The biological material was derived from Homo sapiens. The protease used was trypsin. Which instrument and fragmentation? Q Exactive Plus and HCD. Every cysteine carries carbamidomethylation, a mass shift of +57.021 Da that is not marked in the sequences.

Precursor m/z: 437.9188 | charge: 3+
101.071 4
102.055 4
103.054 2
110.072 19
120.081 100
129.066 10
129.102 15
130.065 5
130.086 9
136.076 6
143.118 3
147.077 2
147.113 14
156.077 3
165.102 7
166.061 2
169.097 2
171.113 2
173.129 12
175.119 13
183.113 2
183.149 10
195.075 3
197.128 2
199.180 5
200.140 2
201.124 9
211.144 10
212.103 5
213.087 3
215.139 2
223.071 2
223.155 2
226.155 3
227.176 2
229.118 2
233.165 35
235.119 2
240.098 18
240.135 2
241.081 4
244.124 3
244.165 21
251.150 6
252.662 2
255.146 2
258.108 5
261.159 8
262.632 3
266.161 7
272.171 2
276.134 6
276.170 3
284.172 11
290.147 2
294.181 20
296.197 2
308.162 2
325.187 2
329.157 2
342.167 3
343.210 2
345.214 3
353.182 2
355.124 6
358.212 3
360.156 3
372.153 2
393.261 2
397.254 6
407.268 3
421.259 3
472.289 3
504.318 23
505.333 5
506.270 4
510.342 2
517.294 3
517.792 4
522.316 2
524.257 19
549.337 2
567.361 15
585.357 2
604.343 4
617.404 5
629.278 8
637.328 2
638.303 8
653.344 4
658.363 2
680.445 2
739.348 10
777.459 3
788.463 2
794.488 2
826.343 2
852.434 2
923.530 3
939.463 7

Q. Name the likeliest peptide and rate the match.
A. LFQENLGLLHK
Probability: 99%
Close rivals: none close

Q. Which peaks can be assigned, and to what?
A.
immonium F: 120.081
a2: 233.165
immonium H: 110.072
y5: 567.361
y1-H2O: 129.102
y1: 147.113
y2: 284.172
y1-NH3: 130.086
b2: 261.159
y2-H2O: 266.161
y3: 397.254
immonium E: 102.055
immonium Q: 101.071
y8: 923.530
y9-H2O(2+): 517.294
y7-NH3: 777.459
y7: 794.488
y6: 680.445
y4: 510.342
internal-QEN: 372.153

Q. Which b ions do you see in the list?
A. b2.

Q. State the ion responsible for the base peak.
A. The signal at m/z 120.081 is annotated immonium F: the immonium ion of phenylalanine.